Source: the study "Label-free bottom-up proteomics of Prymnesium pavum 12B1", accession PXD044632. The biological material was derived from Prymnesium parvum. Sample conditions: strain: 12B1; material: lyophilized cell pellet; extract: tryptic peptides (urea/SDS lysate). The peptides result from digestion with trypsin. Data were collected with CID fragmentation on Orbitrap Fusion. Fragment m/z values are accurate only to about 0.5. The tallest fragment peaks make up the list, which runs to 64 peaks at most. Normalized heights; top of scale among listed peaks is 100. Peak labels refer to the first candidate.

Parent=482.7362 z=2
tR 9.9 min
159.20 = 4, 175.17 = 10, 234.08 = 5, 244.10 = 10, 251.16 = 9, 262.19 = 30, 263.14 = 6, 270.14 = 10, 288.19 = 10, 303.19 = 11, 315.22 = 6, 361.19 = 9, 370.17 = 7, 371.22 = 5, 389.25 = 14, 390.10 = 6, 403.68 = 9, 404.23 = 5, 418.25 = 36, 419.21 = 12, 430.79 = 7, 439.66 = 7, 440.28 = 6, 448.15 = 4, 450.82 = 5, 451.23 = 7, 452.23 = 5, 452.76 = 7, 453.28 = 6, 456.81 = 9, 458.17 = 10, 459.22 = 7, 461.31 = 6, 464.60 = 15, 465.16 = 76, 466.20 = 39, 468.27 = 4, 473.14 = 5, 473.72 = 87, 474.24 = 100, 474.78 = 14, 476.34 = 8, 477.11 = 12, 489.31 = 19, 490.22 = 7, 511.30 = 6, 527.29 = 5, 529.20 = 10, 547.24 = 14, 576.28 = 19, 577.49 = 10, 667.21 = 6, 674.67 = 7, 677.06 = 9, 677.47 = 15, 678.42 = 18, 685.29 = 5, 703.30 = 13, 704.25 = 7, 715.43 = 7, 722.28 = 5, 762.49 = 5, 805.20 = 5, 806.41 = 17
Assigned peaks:
m/z 175.17: y(1)
m/z 262.19: y(2)
m/z 361.19: y(3)
m/z 418.25: y(4)
m/z 489.31: y(5)
m/z 576.28: y(6)
m/z 677.47: y(7)
m/z 806.41: y(8)
m/z 403.68: y(8)(2+)
m/z 159.20: b(2)
m/z 288.19: b(3)
m/z 389.25: b(4)
m/z 476.34: b(5)
m/z 547.24: b(6)
m/z 703.30: b(8)
m/z 270.14: b(3)-H2O
m/z 458.17: b(5)-H2O
m/z 529.20: b(6)-H2O
m/z 685.29: b(8)-H2O
m/z 473.72: prec-H2O(2+)
m/z 419.21: y(4) 13C
m/z 490.22: y(5) 13C
m/z 704.25: b(8) 13C
Candidate sequences: {"ASETSAGVSR": 0.99}
Calculated monoisotopic mass: 963.4621 Da
Measured neutral mass: 963.458 Da
Order not shown by the fragments: A1-S2